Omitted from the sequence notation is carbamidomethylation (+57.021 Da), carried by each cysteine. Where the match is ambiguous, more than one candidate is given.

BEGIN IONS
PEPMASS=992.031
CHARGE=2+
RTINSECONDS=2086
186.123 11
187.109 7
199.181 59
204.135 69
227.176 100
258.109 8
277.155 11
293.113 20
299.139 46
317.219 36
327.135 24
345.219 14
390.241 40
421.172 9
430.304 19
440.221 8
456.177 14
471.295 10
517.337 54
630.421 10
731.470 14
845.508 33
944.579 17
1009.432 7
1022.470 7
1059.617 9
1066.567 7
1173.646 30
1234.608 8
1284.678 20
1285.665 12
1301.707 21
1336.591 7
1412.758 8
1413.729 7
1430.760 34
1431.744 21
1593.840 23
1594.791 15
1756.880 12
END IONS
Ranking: {"ILYYEQNDVNTISLIGK": 0.99}
PTMs: none; Elemental formula: C90H143N21O29; Share of listed intensity explained: 84%; Order not shown by the fragments: G16-K17
Identified fragments: 204.14 = y2 | 317.22 = y3 | 430.30 = y4 | 517.34 = y5 | 630.42 = y6 | 731.47 = y7 | 845.51 = y8 | 944.58 = y9 | 1059.62 = y10 | 1173.65 = y11 | 1301.71 = y12 | 1430.76 = y13 | 1756.88 = y15 | 227.18 = b2 | 390.24 = b3 | 186.12 = y2-H2O | 187.11 = y2-NH3 | 1284.68 = y12-NH3 | 1413.73 = y13-NH3 | 199.18 = a2 | 258.11 = EQ internal | 277.16 = LY internal | 293.11 = YE internal | 299.14 = YY-CO internal | 327.14 = YY internal | 421.17 = YEQ internal | 440.22 = LYY internal | 456.18 = YYE internal

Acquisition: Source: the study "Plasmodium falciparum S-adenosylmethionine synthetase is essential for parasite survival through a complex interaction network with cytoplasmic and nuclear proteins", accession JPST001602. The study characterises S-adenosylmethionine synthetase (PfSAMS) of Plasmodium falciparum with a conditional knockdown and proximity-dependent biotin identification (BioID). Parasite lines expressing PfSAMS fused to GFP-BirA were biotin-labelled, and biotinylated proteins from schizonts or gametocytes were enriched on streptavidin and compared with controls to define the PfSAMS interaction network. The sample: organism: Plasmodium falciparum; strain: NF54; extract: streptavidin pull-down of biotinylated proteins; method: nanoLC-MS/MS Orbitrap Exploris 480 DDA positive mode. Cleaved with trypsin. Which fragmentation method? HCD.